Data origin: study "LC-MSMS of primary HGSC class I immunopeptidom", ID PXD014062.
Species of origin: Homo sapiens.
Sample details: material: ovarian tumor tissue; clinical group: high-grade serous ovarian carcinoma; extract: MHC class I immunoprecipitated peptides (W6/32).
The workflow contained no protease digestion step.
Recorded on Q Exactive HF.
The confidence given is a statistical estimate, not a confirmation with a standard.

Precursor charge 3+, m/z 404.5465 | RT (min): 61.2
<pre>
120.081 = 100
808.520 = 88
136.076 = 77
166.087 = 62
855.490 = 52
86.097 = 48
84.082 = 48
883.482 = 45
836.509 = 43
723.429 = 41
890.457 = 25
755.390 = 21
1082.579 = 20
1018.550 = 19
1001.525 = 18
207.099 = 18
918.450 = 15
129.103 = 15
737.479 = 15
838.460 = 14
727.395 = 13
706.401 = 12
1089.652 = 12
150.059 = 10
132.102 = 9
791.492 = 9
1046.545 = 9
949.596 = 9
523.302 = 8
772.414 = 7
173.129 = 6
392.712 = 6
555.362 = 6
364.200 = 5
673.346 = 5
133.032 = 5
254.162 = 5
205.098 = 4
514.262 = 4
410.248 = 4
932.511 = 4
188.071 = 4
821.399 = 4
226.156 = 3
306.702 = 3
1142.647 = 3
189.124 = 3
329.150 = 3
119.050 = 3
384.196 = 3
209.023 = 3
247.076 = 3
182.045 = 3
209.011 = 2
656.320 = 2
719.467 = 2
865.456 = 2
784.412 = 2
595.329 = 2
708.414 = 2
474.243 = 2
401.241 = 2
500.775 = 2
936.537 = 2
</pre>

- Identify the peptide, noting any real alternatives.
  KPMVRDGVYF
Assignment confidence: confident, 99%
Next best: -

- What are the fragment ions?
  166.087: y1; 329.150: y2; 226.156: b2; 727.395: b6; 364.200: b6++; 784.412: b7; 392.712: b7++; 883.482: b8; 1046.545: b9; 384.196: b7-NH3++; 855.490: a8; 1018.550: a9; 656.320: internal PMVRDG; 84.082: imm(K-NH3); 120.081: imm(F); 136.076: imm(Y)

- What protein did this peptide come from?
  Adenylosuccinate synthetase isozyme 2 (ADSS2, P30520), residues 228 to 237.